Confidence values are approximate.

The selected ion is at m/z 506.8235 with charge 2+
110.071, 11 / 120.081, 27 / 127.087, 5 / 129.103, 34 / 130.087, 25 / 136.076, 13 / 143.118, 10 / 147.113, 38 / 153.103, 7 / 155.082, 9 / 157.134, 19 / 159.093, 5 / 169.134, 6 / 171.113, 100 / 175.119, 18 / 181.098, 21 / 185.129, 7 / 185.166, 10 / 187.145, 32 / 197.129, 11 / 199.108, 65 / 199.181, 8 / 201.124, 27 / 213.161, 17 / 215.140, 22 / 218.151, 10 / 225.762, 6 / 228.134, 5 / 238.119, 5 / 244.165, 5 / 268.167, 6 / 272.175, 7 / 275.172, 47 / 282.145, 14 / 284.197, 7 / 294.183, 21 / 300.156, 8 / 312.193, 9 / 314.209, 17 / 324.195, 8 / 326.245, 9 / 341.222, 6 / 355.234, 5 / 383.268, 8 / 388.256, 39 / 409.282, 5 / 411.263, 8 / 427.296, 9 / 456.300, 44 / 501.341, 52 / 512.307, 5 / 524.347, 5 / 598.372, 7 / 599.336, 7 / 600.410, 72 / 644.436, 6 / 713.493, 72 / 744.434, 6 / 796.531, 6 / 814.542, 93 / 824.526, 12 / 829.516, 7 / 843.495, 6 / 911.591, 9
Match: TPTLVLLGAK
How sure: 99%
Not ruled out: none
Formula: C47H85N11O13
Matched intensity: 79%
Bonds covered: 9 of 9
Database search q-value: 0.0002
Neutral mass: 1011.632 Da
Residues the ladder does not order: none
Interpreted peaks:
129.10,y1-H2O
130.09,y1-NH3
147.11,y1
171.11,a2
181.10,b2-H2O
185.17,int. LV-CO
187.15,int. TL-CO
197.13,int. TL-H2O
199.11,b2
201.12,y2-NH3
213.16,int. LV
215.14,int. TL
218.15,y2
275.17,y3
282.15,b3-H2O
284.20,int. LLG
294.18,int. PTL-H2O
300.16,b3
312.19,int. PTL
314.21,int. TLV
326.25,int. LVL
355.23,int. LLGA
383.27,int. VLLG
388.26,y4
411.26,int. PTLV
456.30,y9++
501.34,y5
512.31,b5
524.35,int. PTLVL
600.41,y6
713.49,y7
796.53,y8-H2O
814.54,y8
911.59,y9

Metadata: The digest was prepared with trypsin. Peptides were fragmented with HCD.